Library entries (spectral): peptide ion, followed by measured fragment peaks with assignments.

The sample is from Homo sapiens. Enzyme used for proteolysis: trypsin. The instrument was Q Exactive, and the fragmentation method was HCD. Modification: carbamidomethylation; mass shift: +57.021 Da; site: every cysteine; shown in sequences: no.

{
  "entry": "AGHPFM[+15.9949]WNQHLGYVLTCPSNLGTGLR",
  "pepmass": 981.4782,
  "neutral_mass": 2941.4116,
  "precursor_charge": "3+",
  "mz": [101.609, 109.070, 110.071, 138.066, 175.119, 222.135, 231.113, 235.119, 238.130, 245.129, 248.114, 266.124, 302.150, 320.159, 327.202, 363.177, 427.172, 440.286, 457.755, 482.250, 503.292, 510.246, 537.771, 541.370, 542.373, 564.227, 565.288, 589.253, 597.766, 602.758, 611.763, 613.291, 616.376, 632.788, 641.285, 651.426, 654.307, 668.306, 677.315, 688.307, 695.323, 696.816, 714.318, 730.420, 734.334, 755.347, 755.844, 764.350, 764.509, 769.341, 769.844, 778.347, 813.884, 817.451, 818.878, 820.336, 827.880, 843.357, 884.424, 897.398, 914.504, 925.940, 929.391, 929.503, 929.989, 957.402, 975.806, 996.466, 1007.397, 1008.397, 1057.500, 1070.485, 1074.534, 1085.458, 1109.564, 1127.504, 1133.561, 1134.058, 1142.567, 1171.464, 1175.582, 1217.094, 1222.521, 1262.578, 1288.667, 1290.570, 1291.126, 1291.570, 1330.149, 1339.153, 1387.736, 1389.644, 1390.637, 1414.544, 1502.723, 1543.591, 1550.800, 1607.820, 1720.903, 1857.963],
  "intensity": [35, 48, 908, 51, 67, 47, 30, 68, 90, 47, 178, 1000, 61, 39, 91, 29, 28, 36, 31, 43, 101, 139, 39, 196, 234, 56, 55, 47, 109, 41, 211, 96, 40, 43, 344, 46, 56, 113, 63, 32, 36, 192, 33, 47, 29, 36, 39, 174, 52, 39, 47, 283, 79, 76, 36, 35, 210, 34, 66, 55, 896, 65, 37, 31, 32, 149, 38, 69, 31, 37, 32, 97, 449, 154, 28, 66, 32, 57, 344, 35, 629, 47, 46, 45, 583, 54, 45, 59, 68, 367, 227, 56, 59, 36, 42, 42, 102, 456, 134, 44],
  "assignment": ["", "", "H immonium", "", "y1", "", "", "int. HP", "a3", "int. PF", "b3-H2O", "b3", "", "int. GYV", "", "b4", "", "", "y9^2+", "a5", "y5", "b5", "y10^2+", "", "", "", "", "", "", "b10-H2O^2+", "b10^2+", "", "y6", "", "", "", "", "b11^2+", "", "b12-NH3^2+", "", "b12^2+", "", "y7", "", "", "", "", "", "b13-H2O^2+", "b13-H2O^2+ iso1", "b13^2+", "", "y8", "b14-H2O^2+", "", "b14^2+", "b7", "b15^2+", "", "y9", "b16-H2O^2+", "", "", "", "b8", "p-NH3^3+", "", "", "", "y10-NH3", "", "y10", "b9", "", "", "", "", "", "", "y11", "y21^2+", "b10", "", "y12", "", "", "", "y23-H2O^2+", "y23^2+", "y13", "", "", "", "", "", "y14", "y15", "y16", "y17"]
}
Probability: 90%
Alternative assignments: AGHPFMW[+15.9949]NQHLGYVLTCPSNLGTGLR 10%

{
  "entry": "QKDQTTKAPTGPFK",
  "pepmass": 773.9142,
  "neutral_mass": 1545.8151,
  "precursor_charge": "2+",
  "mz": [129.102, 130.086, 147.112, 175.119, 204.134, 209.233, 215.139, 222.123, 239.150, 240.134, 242.149, 243.134, 313.187, 319.161, 337.151, 354.177, 355.160, 372.187, 391.234, 432.244, 448.255, 482.235, 483.217, 500.248, 549.302, 566.257, 579.319, 579.810, 583.282, 584.267, 588.324, 628.342, 645.319, 645.836, 646.354, 656.359, 674.371, 678.355, 684.330, 691.853, 692.351, 699.379, 700.790, 700.864, 709.884, 717.392, 743.392, 744.423, 747.391, 755.405, 755.901, 756.395, 764.908, 765.402, 812.422, 813.410, 830.436, 845.487, 854.511, 855.499, 865.456, 866.437, 872.416, 872.518, 883.461, 884.446, 885.439, 901.471, 946.534, 949.424, 1047.581, 1064.454, 1139.569, 1158.618, 1175.636, 1290.667, 1305.599, 1383.693],
  "intensity": [157, 11, 47, 23, 86, 14, 23, 14, 134, 113, 29, 44, 10, 95, 11, 33, 44, 50, 51, 61, 78, 13, 13, 23, 27, 15, 15, 31, 11, 11, 32, 23, 11, 70, 300, 112, 676, 27, 11, 11, 24, 15, 11, 37, 56, 186, 12, 86, 32, 49, 76, 148, 619, 960, 11, 27, 11, 91, 45, 51, 22, 32, 12, 1000, 40, 70, 24, 33, 132, 23, 126, 24, 13, 34, 78, 216, 10, 23],
  "assignment": ["y1-H2O", "y1-NH3", "y1", "", "", "", "", "", "b2-H2O", "b2-NH3", "", "", "", "", "", "b3-H2O", "b3-NH3", "b3", "y3", "", "y4", "b4-H2O", "b4-NH3", "b4", "y5", "", "y11-H2O^2+", "y11-NH3^2+", "b5-H2O", "b5-NH3", "y11^2+", "y6-H2O", "", "y12^2+", "y6", "", "", "", "b6-H2O", "b13-H2O^2+", "b13-NH3^2+", "y7-H2O", "", "b13^2+", "y13^2+", "y7", "", "", "", "", "", "", "p-H2O^2+", "p-NH3^2+", "b7-H2O", "b7-NH3", "b7", "y8", "", "", "", "", "", "", "b8-H2O", "b8-NH3", "", "b8", "y9", "", "y10", "", "b11-NH3", "y11-NH3", "y11", "y12", "", "b13-NH3"]
}
Probability: 99%

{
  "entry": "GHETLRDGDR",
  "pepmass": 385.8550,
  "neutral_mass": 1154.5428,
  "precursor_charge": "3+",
  "mz": [102.055, 110.071, 112.087, 115.087, 116.071, 120.081, 122.071, 129.066, 129.102, 130.086, 136.075, 147.076, 147.113, 148.060, 150.066, 158.092, 166.061, 167.093, 175.071, 175.119, 178.061, 185.092, 187.144, 195.079, 195.087, 203.102, 213.087, 223.108, 226.155, 245.125, 262.151, 263.087, 265.118, 267.109, 269.106, 290.146, 299.153, 301.137, 303.871, 306.119, 309.651, 312.134, 320.123, 321.139, 324.130, 333.187, 333.663, 347.167, 354.841, 357.680, 366.194, 366.847, 374.175, 379.851, 394.703, 400.146, 407.711, 408.204, 416.717, 425.177, 427.157, 434.235, 444.184, 445.166, 459.223, 462.194, 462.711, 471.717, 472.232, 473.702, 480.238, 481.238, 486.230, 491.223, 500.282, 508.232, 531.184, 545.303, 549.767, 579.287, 597.298, 601.268, 615.309, 623.260, 658.313, 666.316, 684.329, 714.351, 715.365, 769.344, 787.355, 805.366],
  "intensity": [91, 269, 66, 28, 26, 53, 175, 42, 162, 11, 247, 118, 19, 30, 100, 40, 42, 319, 74, 302, 261, 18, 23, 11, 456, 18, 33, 40, 21, 19, 27, 20, 18, 31, 23, 28, 20, 20, 25, 31, 24, 34, 29, 17, 52, 118, 44, 159, 29, 20, 40, 564, 242, 32, 22, 11, 18, 19, 289, 31, 25, 317, 23, 11, 23, 127, 29, 17, 168, 18, 18, 1000, 24, 18, 11, 27, 24, 111, 24, 51, 320, 75, 59, 31, 44, 20, 51, 42, 22, 36, 123, 47],
  "assignment": ["E immonium", "H immonium", "R-NH3 immonium", "", "", "", "", "", "", "", "", "", "", "", "", "y1-NH3", "", "a2", "", "y1", "", "", "", "", "b2", "", "", "", "", "", "", "", "", "int. HE", "", "y2", "", "y5-NH3^2+", "", "b3-H2O", "y5^2+", "", "", "", "b3", "", "", "y3", "", "y6-NH3^2+", "y6^2+", "y9^3+", "", "p-H2O^3+", "", "", "y7-H2O^2+", "y7-NH3^2+", "y7^2+", "b4", "", "", "y4-H2O", "y4-NH3", "", "y4", "", "", "y8-H2O^2+", "", "", "y8^2+", "", "b9^2+", "int. ETLR", "", "", "", "y9^2+", "", "", "y5-NH3", "", "", "", "", "", "y6-NH3", "", "", "", ""]
}
Probability: 99%

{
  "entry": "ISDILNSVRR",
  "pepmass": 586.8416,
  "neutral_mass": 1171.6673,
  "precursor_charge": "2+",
  "mz": [101.071, 102.055, 104.053, 110.071, 112.087, 120.081, 129.066, 129.102, 130.086, 131.118, 136.076, 147.113, 158.092, 159.092, 169.060, 173.129, 175.119, 185.056, 185.092, 199.181, 201.123, 203.102, 208.097, 213.087, 225.123, 227.175, 229.118, 230.113, 231.097, 237.123, 240.134, 242.077, 242.150, 246.181, 258.145, 276.155, 298.139, 316.150, 334.106, 342.202, 359.265, 387.187, 401.240, 408.219, 420.787, 429.235, 429.269, 458.271, 472.740, 477.267, 481.253, 486.782, 487.298, 526.801, 530.298, 536.769, 537.767, 542.941, 543.275, 569.307, 577.836, 581.979, 590.346, 614.335, 619.840, 631.359, 643.838, 670.364, 673.378, 687.374, 699.356, 699.849, 705.882, 708.358, 727.425, 728.419, 734.392, 744.409, 750.377, 758.882, 768.907, 769.403, 779.926, 793.921, 802.438, 805.395, 813.907, 814.399, 814.901, 873.478, 884.481, 955.533, 986.564, 998.564, 1011.520, 1016.575, 1042.567, 1074.525, 1106.533, 1172.624],
  "intensity": [193, 179, 92, 364, 106, 242, 96, 850, 324, 523, 190, 530, 81, 155, 79, 118, 750, 258, 110, 114, 155, 202, 143, 82, 224, 82, 210, 88, 242, 101, 115, 156, 364, 145, 274, 216, 102, 270, 107, 358, 126, 81, 114, 134, 79, 93, 1000, 206, 210, 119, 79, 119, 136, 238, 233, 159, 165, 101, 142, 98, 320, 195, 146, 200, 249, 103, 257, 315, 239, 178, 77, 88, 84, 152, 178, 105, 260, 119, 75, 578, 113, 148, 77, 117, 83, 92, 81, 210, 237, 138, 81, 125, 133, 198, 87, 161, 187, 150, 178, 143],
  "assignment": ["", "", "", "", "R-NH3 immonium", "", "", "", "", "", "", "", "y1-NH3", "", "", "a2", "y1", "", "", "", "b2", "", "", "", "", "", "", "", "", "", "", "", "", "", "", "", "b3-H2O", "b3", "", "int. DIL", "", "", "a4", "", "", "b4", "y7^2+", "", "", "", "", "y8^2+", "", "", "y9^2+", "", "", "", "", "", "p-H2O^2+", "", "", "y5-NH3", "", "y5", "", "", "", "", "", "", "", "", "y6-NH3", "", "", "", "", "", "", "", "", "", "", "", "", "", "", "", "", "y8-NH3", "", "b9", "", "", "y9-NH3", "", "", ""]
}
Probability: 99%

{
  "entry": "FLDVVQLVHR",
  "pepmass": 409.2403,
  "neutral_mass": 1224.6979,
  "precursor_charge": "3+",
  "mz": [101.071, 102.055, 103.054, 110.072, 117.102, 120.081, 127.087, 136.076, 158.092, 171.149, 175.119, 183.113, 187.108, 189.087, 199.144, 201.123, 215.103, 217.082, 228.134, 229.119, 233.165, 241.082, 252.145, 259.092, 261.159, 291.025, 295.151, 303.880, 305.161, 312.177, 314.172, 317.004, 317.693, 318.183, 322.187, 326.698, 328.186, 341.218, 344.998, 346.124, 358.713, 363.010, 376.187, 376.231, 381.020, 411.246, 425.767, 435.271, 442.230, 447.259, 475.169, 475.254, 483.279, 507.304, 524.330, 539.823, 550.298, 555.313, 574.326, 619.319, 634.375, 635.361, 637.329, 652.388, 716.419, 734.430, 751.456, 850.522, 965.551],
  "intensity": [42, 12, 27, 24, 19, 1000, 12, 20, 16, 37, 180, 14, 288, 27, 15, 30, 200, 46, 67, 47, 328, 17, 16, 24, 69, 11, 30, 17, 15, 141, 35, 39, 49, 46, 58, 23, 41, 15, 24, 30, 48, 18, 78, 77, 32, 186, 15, 63, 19, 25, 25, 29, 48, 12, 317, 14, 59, 18, 12, 13, 25, 86, 40, 379, 19, 27, 275, 34, 31],
  "assignment": ["Q immonium", "", "", "H immonium", "", "F immonium", "", "", "y1-NH3", "int. VV-CO", "y1", "", "int. DV-CO", "", "int. VV", "int. LD-CO", "int. DV", "", "int. VQ", "int. LD", "a2", "", "", "", "b2", "", "y2-NH3", "", "", "y2", "int. DVV", "", "", "y5-NH3^2+", "", "y5^2+", "int. LDV", "int. VQL", "", "", "", "", "b3", "y6^2+", "", "y3", "y7^2+", "", "int. DVVQ", "a4", "", "b4", "y8^2+", "y4-NH3", "y4", "y9^2+", "", "", "b5", "", "", "y5-NH3", "", "y5", "", "y6-NH3", "y6", "y7", "y8"]
}
Probability: 99%